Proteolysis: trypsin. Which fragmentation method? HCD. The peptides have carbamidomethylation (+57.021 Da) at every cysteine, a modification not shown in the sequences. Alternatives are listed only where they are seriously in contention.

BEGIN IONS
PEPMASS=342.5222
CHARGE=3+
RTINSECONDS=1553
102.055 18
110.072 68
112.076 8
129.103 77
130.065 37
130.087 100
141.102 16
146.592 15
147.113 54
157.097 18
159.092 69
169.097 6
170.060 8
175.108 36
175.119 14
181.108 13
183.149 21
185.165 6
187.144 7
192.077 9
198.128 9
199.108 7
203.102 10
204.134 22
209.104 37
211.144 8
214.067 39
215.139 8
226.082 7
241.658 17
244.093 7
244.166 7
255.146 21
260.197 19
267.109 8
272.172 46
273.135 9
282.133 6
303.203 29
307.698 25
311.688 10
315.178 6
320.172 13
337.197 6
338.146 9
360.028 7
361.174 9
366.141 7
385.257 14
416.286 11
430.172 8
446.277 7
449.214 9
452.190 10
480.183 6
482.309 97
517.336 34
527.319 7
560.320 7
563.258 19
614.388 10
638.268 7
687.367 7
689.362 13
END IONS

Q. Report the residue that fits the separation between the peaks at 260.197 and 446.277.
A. The match is tryptophan (W): gap 186.080, residue mass 186.079.

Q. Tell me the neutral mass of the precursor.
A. The value is 1024.545 Da, the product of (m/z − 1.00728) and 3.

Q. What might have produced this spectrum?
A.
#1 KAHENWLK | secure

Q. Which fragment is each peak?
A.
147.113	y1
260.197	y2
446.277	y3
560.320	y4
689.362	y5
337.197	b3
129.103	y1-H2O
130.087	y1-NH3
320.172	b3-NH3
449.214	b4-NH3
563.258	b5-NH3
282.133	b5-NH3++
338.146	internal AHE
430.172	internal ENW
452.190	internal AHEN
102.055	imm E
110.072	imm H
159.092	imm W